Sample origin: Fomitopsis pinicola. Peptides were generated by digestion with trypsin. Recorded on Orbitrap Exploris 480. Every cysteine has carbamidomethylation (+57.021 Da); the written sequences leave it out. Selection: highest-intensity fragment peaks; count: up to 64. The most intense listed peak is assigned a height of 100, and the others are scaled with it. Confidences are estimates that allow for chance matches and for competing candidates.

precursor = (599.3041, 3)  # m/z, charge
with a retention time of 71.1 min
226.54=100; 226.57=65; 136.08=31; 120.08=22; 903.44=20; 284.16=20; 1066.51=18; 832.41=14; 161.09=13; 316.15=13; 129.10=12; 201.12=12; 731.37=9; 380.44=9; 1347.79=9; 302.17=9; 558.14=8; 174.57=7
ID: TSLLSDIYATAGYAHGR
Conf.: 0.90
Also possible: none found
Chemical formula: C79H122N22O26
Calculated mass: 1794.8901 Da
Share of listed intensity explained: 37%
Observed mass: 1794.890 Da
Order taken from the database: T1-L3, L4-I7, A11-R17
Ion assignments:
mz,ion
136.08,imm. Y
161.09,a(2)
284.16,b(3)-H2O
302.17,b(3)
316.15,LSD internal
731.37,y(7)
832.41,y(8)
903.44,y(9)
1066.51,y(10)